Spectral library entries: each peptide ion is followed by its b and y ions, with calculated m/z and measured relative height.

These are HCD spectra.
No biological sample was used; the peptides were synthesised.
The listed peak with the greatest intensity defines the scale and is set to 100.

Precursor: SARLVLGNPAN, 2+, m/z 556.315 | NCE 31
133.061;14 y1|204.098;3 y2
301.151;35 y3|315.178;2 b3
406.243;13 b8 2+|454.769;15 b9 2+
472.215;1 y5|490.288;3 b10 2+
527.330;8 b5|585.299;2 y6
640.414;12 b6|697.436;6 b7
811.478;100 b8|979.568;12 b10

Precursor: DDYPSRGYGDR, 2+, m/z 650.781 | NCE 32
175.119;17 y1|231.061;2 b2
454.223;5 y8 2+|535.754;100 y9 2+
567.252;4 y5|593.268;23 y10 2+
1126.444;5 b10

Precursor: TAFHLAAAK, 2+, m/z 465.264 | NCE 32
147.113;66 y1|173.092;80 b2
218.150;35 y2|289.187;19 y3
305.687;87 y6 2+|320.160;4 b3
321.174;3 b6 2+|360.224;62 y4
379.221;100 y7 2+|414.740;44 y8 2+
457.219;28 b4|473.308;95 y5
570.303;25 b5|610.367;91 y6
641.341;24 b6|712.378;28 b7
757.436;66 y7|783.415;9 b8
828.473;9 y8

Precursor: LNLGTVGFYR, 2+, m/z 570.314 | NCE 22
175.119;3 y1|228.134;100 b2
338.182;7 y2|341.218;26 b3
398.240;5 b4|456.751;10 y8 2+
485.251;5 y3|499.287;5 b5
513.772;8 y9 2+|542.272;46 y4
598.356;5 b6|641.341;26 y5
742.388;18 y6|799.410;65 y7
912.494;46 y8|1026.537;5 y9

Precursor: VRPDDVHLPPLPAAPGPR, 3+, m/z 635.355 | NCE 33
175.119;2 y1|256.177;3 b2
333.190;15 y7 2+|389.732;2 y8 2+
410.209;47 b7 2+|426.246;7 y4
438.259;4 y9 2+|466.751;10 b8 2+
468.257;6 b4|486.785;100 y10 2+
497.283;3 y5|515.277;5 b9 2+
568.320;3 y6|583.283;24 b5
665.373;53 y7|682.352;37 b6
778.457;7 y8|819.411;23 b7
875.510;29 y9|932.495;33 b8
972.562;48 y10|1085.647;2 y11

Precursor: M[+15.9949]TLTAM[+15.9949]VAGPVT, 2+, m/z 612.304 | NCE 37
120.066;100 y1|249.090;93 b2
316.187;85 y3|362.174;36 b3
373.208;23 y4|463.222;40 b4
534.259;43 b5|681.295;89 b6
780.363;26 b7|908.422;25 b9

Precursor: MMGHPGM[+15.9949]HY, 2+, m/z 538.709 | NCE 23
182.081;5 y1|263.088;13 b2
319.140;6 y2|320.110;5 b3
379.158;6 y6 2+|407.669;35 y7 2+
448.172;42 b8 2+|457.169;78 b4
473.189;17 y8 2+|523.197;4 y4
620.250;100 y5|757.309;6 y6
758.278;6 b7|814.330;38 y7
895.337;6 b8|945.371;11 y8

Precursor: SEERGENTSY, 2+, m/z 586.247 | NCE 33
182.081;100 y1|217.082;23 b2
269.113;61 y2|370.161;6 y3
401.670;4 b7 2+|452.194;17 b8 2+
502.226;11 b4|688.290;44 b6
802.333;68 b7|903.380;55 b8
955.412;16 y8|990.412;52 b9

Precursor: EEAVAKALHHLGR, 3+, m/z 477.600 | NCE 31
175.119;35 y1|232.140;11 y2
241.645;39 y4 2+|259.092;15 b2
310.175;18 y5 2+|330.130;8 b3
345.224;27 y3|366.717;5 y6 2+
402.235;24 y7 2+|429.198;3 b4
466.283;38 y8 2+|482.283;48 y4
501.801;100 y9 2+|551.336;48 y10 2+
586.854;53 y11 2+|619.342;28 y5
628.841;1 b12 2+|651.375;25 y12 2+
732.426;55 y6|803.464;24 y7
931.558;8 y8|949.510;1 b9
1002.596;5 y9|1101.664;4 y10

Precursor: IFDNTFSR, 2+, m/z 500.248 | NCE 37
175.119;12 y1|261.160;5 b2
262.151;9 y2|409.219;12 y3
510.267;12 y4|624.310;62 y5
739.337;100 y6|886.405;75 y7

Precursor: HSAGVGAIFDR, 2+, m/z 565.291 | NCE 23
175.119;20 y1|225.098;96 b2
290.146;2 y2|296.135;16 b3
353.157;6 b4|437.214;5 y3
452.225;29 b5|496.762;4 y10 2+
509.247;3 b6|550.298;6 y4
580.284;4 b7|621.336;6 y5
678.357;44 y6|693.368;6 b8
777.425;11 y7|834.447;37 y8
840.436;2 b9|905.484;100 y9
955.463;16 b10|992.516;80 y10

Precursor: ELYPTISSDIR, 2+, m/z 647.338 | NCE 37
175.119;38 y1|243.134;34 b2
288.203;89 y2|403.230;4 y3
444.743;10 y8 2+|490.262;9 y4
577.294;28 y5|690.378;26 y6
791.426;35 y7|888.479;100 y8
1051.542;13 y9